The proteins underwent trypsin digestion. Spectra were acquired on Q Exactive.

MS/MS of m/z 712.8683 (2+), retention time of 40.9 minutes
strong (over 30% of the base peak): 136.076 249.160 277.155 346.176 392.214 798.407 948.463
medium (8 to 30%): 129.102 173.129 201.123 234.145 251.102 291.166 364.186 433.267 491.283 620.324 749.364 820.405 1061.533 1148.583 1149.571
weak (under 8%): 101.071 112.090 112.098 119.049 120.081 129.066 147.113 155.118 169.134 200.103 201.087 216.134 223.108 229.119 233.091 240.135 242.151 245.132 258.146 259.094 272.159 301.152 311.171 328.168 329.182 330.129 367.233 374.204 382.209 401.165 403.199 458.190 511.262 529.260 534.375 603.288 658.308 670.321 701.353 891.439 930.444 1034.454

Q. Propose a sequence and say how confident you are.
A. IYSLGAAEEVTGSK
How sure: high

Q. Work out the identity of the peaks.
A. internal GA-CO 101.071; internal GA 129.066; y1-H2O 129.102; immonium Y 136.076; y1 147.113; internal SL-CO 173.129; internal GAA 200.103; internal AE 201.087; internal SL 201.123; y2-H2O 216.134; internal YS-CO 223.108; internal EV 229.119; internal YS-H2O 233.091; y2 234.145; internal SLG-H2O 240.135; internal LGA 242.151; a2 249.160; internal YS 251.102; internal SLG 258.146; internal EE 259.094; b2 277.155; y3 291.166; internal SLGA 329.182; internal AEE 330.129; b3-H2O 346.176; b3 364.186; y4-H2O 374.204; y4 392.214; internal AAEE 401.165; y5 491.283; y6 620.324; y7 749.364; y8 820.405; y9 891.439; y10-H2O 930.444; y10 948.463; y12 1148.583

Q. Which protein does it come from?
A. Metallo-beta-lactamase (TPE_1734, S6A0J0, Treponema pedis), residues 5 to 18.

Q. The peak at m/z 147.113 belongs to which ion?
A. mz=147.113; ion=y1; description=the last residue (K), charge 1+

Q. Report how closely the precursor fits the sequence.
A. A theoretical m/z of 712.8670 puts the error at +1.8 ppm.